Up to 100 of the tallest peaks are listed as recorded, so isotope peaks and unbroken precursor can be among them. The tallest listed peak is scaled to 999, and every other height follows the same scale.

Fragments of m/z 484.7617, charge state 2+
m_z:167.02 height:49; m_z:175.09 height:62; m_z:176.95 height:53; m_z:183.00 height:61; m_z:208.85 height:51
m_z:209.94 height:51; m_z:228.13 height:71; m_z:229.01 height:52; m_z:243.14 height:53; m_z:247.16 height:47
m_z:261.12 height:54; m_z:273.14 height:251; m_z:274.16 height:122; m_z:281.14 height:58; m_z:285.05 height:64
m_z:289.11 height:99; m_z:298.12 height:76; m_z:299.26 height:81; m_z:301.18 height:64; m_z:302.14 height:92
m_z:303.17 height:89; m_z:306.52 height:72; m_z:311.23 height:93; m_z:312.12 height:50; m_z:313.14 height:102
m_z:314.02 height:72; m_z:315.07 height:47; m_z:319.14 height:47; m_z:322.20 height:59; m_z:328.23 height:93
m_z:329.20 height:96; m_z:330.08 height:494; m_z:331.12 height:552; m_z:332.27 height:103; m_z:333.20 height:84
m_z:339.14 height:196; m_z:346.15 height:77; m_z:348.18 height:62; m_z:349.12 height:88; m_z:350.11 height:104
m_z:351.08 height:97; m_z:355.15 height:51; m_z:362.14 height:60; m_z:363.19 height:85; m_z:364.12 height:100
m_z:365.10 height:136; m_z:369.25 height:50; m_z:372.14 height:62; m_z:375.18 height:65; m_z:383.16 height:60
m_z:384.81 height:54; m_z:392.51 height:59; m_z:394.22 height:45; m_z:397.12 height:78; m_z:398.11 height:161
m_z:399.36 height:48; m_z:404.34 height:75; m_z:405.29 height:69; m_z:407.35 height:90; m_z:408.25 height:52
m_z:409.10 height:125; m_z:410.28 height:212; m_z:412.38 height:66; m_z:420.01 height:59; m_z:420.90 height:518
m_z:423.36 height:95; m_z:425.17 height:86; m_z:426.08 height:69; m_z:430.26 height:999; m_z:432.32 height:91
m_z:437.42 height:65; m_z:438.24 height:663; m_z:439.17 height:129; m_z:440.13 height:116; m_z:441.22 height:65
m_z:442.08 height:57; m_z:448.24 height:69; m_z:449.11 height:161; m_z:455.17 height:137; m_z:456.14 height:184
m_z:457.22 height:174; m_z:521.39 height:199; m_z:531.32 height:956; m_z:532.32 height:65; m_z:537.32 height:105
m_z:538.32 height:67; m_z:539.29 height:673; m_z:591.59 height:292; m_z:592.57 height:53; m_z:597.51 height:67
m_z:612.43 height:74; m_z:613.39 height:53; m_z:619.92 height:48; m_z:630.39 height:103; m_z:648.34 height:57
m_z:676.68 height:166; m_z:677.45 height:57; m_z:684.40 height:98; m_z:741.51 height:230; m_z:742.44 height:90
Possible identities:
#1 (-17.03)-QNLVTPASR	98%
Modifications: cyclisation to pyroglutamate on the N-terminus
Formula: C41H69N13O14
Calculated monoisotopic mass: 967.5087 Da
Precursor error: +0.2 ppm
Explained intensity: 31%
Bond coverage: 5 of 8
Taxon: Trypanosoma cruzi
Precursor neutral mass: 967.509 Da
Fragment matches: 175.09 (y1); 311.23 (a3); 322.20 (b3-NH3); 333.20 (y3); 339.14 (b3); 430.26 (y4); 438.24 (b4); 439.17 (b4 13C); 531.32 (y5); 532.32 (y5 13C); 539.29 (b5); 630.39 (y6)

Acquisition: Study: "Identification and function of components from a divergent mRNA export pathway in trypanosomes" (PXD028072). Material from Trypanosoma cruzi Dm28c was analysed. Experimental condition: strain: Dm28c; treatment: pull-down bait TceIF4AIII. Peptides were produced with trypsin as the protease. Run on LTQ Orbitrap XL ETD. Fragment tolerance: 0.5 m/z.